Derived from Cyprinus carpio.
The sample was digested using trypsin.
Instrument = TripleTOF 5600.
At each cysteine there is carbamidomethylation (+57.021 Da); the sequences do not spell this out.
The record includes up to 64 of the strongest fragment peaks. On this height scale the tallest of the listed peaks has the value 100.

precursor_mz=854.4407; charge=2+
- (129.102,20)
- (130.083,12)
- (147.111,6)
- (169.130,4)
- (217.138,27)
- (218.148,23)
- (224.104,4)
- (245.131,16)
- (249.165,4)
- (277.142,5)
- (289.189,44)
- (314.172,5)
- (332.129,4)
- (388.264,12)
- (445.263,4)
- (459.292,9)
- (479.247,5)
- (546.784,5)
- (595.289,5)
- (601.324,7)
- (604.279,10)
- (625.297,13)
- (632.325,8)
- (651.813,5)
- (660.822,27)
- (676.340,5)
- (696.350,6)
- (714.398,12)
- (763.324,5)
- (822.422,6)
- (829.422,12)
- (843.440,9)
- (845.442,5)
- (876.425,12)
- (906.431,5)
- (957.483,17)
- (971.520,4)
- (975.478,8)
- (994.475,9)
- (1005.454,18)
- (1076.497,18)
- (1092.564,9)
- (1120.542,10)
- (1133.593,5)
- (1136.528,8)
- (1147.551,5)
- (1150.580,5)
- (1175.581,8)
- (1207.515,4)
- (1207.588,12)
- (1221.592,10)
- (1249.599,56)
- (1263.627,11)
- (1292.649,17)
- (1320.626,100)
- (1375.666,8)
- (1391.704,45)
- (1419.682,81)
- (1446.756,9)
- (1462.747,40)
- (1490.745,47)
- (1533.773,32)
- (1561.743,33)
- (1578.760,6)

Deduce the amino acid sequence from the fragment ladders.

The 2+ precursor ion, m/z 854.4407, has neutral mass 1706.867 Da.

Reading the y ions from the C-terminus, with water plus a proton (19.018) as the start:
y1 147.111: +128.093 = K
y2 218.148: +71.037 = A
y3 289.189: +71.041 = A
y5 459.292: +170.103 = a gap that may be A + V, or G + L/I (this step gives no order)
y? 994.475: +535.183 = a stretch that the mass alone does not identify
y? 1150.580: +156.105 = R
End of the y ladder to MH+: 557.29 = a stretch that the mass alone does not identify

b series | from N-terminus | start H+ (1.007):
b2 245.131: +244.124 = a gap that may be F + P, or L/I + M (this step gives no order)
b? 714.398: +469.267 = a stretch that the mass alone does not identify
b? 829.422: +115.024 = D
b? 957.483: +128.061 = Q
b? 1120.542: +163.059 = Y
b? 1249.599: +129.057 = E
b? 1320.626: +71.027 = A
b? 1419.682: +99.056 = V
b? 1561.743: +142.061 = maybe A + A
Whole peptide (MH+, less water) minus the last b ion: 128.12 = K

Joining the ladders at b 245.131 and y 1150.580: 313.17 = a stretch that the mass alone does not identify

Reading, N- to C-terminus: [244.124][313.17]RDQYEAVAAK (unresolved stretches are given as masses).

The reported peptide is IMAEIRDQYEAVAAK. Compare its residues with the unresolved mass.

Gap 244.124 -> IM (244.125)
Gap 313.17 -> AEI (313.164)
The peptide's calculated mass is 1706.866 Da.

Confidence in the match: almost certain
Identified fragments:
147.111  y1
218.148  y2
289.189  y3
459.292  y5
994.475  y9
1150.580  y10
245.131  b2
714.398  b6
829.422  b7
957.483  b8
479.247  b8++
1120.542  b9
1249.599  b10
625.297  b10++
1320.626  b11
660.822  b11++
1419.682  b12
1490.745  b13
1561.743  b14
129.102  y1-H2O
1375.666  y12-NH3
651.813  b11-H2O++
217.138  a2
1221.592  a10
1391.704  a12
1533.773  a14
845.442  p-H2O++
314.172  int. AEI
332.129  int. MAE